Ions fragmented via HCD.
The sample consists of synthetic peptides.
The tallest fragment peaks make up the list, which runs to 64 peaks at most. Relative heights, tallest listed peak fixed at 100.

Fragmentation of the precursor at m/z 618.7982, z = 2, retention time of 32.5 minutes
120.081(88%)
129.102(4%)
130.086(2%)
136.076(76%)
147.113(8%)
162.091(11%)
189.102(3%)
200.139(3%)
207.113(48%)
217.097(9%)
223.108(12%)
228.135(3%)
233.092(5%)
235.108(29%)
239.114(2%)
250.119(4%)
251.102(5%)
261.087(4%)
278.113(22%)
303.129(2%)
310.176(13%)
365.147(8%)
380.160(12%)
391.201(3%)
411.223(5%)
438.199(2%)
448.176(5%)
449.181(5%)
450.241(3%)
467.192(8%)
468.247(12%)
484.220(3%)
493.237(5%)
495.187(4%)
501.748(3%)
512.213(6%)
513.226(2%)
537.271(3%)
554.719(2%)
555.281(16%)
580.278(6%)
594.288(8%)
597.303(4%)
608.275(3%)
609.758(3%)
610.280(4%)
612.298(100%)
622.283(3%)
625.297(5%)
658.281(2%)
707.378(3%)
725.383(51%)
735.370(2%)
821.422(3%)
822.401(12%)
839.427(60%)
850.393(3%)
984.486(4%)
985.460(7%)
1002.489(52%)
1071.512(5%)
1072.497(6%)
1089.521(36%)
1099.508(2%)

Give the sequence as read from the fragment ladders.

A neutral mass of 1235.582 Da follows from the precursor at m/z 618.7982 with charge 2+.

y series, C-terminal end first, starting from the mass of water plus a proton (19.018):
y1 147.113: +128.095 = K
y2 310.176: +163.063 = Y
y3 411.223: +101.047 = T
y4 468.247: +57.024 = G
y5 555.281: +87.034 = S
y6 612.298: +57.017 = G
y7 725.383: +113.085 = L/I
y8 839.427: +114.044 = N
y9 1002.489: +163.062 = Y
y10 1089.521: +87.032 = S
Delta (MH+ - last y): 147.07 = F

b ladder, read from the N-terminal end, beginning with a proton (1.007):
b2 235.108: +234.101 = a gap, perhaps A + Y, or F + S, or H + P
b4 512.213: +277.105 = a gap, perhaps N + Y
b5 625.297: +113.084 = L/I

matched_peptide = FSYNLGSGTYK; calculated_mass = 1235.582 Da. The steps do not tell L from I, so the letters chosen there are not shown by the ladders.

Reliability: 99%
Interpreted peaks: 147.113 [y1], 310.176 [y2], 411.223 [y3], 468.247 [y4], 555.281 [y5], 612.298 [y6], 725.383 [y7], 839.427 [y8], 1002.489 [y9], 501.748 [y9^2+], 1089.521 [y10], 235.108 [b2], 512.213 [b4], 625.297 [b5], 129.102 [y1-H2O], 130.086 [y1-NH3], 537.271 [y5-H2O], 594.288 [y6-H2O], 707.378 [y7-H2O], 821.422 [y8-H2O], 822.401 [y8-NH3], 984.486 [y9-H2O], 985.460 [y9-NH3], 493.237 [y9-NH3^2+], 1071.512 [y10-H2O], 1072.497 [y10-NH3], 217.097 [b2-H2O], 380.160 [b3-H2O], 495.187 [b4-NH3], 608.275 [b5-NH3], 207.113 [a2], 484.220 [a4], 597.303 [a5], 610.280 [p-NH3^2+], 200.139 [internal NL-CO], 223.108 [internal SY-CO], 228.135 [internal NL], 233.092 [internal SY-H2O], 250.119 [internal YN-CO], 251.102 [internal SY], 278.113 [internal YN], 303.129 [internal GSGT], 365.147 [internal SYN], 120.081 [imm. F], 136.076 [imm. Y]